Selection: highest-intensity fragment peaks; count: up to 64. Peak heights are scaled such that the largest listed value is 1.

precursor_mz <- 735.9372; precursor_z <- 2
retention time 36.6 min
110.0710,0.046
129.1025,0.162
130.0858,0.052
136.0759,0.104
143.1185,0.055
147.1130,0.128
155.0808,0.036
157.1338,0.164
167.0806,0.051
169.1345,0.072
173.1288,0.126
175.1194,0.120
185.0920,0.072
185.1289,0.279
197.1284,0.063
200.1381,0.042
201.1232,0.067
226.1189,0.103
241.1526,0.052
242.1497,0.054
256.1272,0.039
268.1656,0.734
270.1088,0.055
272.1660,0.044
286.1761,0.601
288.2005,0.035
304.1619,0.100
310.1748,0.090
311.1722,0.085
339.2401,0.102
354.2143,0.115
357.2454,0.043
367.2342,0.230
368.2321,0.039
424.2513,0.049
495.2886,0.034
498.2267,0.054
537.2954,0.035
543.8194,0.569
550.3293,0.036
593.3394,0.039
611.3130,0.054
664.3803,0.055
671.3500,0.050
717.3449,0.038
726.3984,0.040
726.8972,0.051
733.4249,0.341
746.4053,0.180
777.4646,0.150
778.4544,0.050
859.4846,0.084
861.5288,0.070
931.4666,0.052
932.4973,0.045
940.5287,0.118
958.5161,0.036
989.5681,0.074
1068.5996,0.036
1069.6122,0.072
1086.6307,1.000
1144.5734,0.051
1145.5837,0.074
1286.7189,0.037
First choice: ALTVPGAKPVNLYK 99%
Modifications: none
Molecular formula: C69H115N17O18
Theoretical neutral mass: 1469.8606 Da
Mass error: -0.5 ppm
Matched intensity: 70%
Backbone bonds with an ion: 9 of 13
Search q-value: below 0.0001
Species: Frankia alni
Matched peaks: 1086.6307: y10 | 268.1656: b3-H2O | 286.1761: b3 | 543.8194: y10 2+ | 733.4249: y6 | 185.1289: b2 | 367.2342: b4-H2O | 157.1338: a2 | 129.1025: y1-H2O | 147.1130: y1 | 173.1288: int(TV-CO) | 354.2143: int(PGAK) | 136.0759: Imm-Y | 226.1189: int(PGA) | 310.1748: y2 | 311.1722: int(PVN) | 989.5681: y9 | 1069.6122: y10-NH3 | 169.1345: int(VP-CO) | 861.5288: y7 | 201.1232: int(TV) | 197.1284: int(VP) | 130.0858: y1-NH3 | 200.1381: int(AK) | 155.0808: int(PG) | 537.2954: y4 | 495.2886: y9 2+

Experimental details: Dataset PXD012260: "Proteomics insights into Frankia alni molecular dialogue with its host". The sample is from Frankia alni ACN14a. The sample: strain: ACN14a. Digested with trypsin. Tandem mass spectra were obtained on Q Exactive.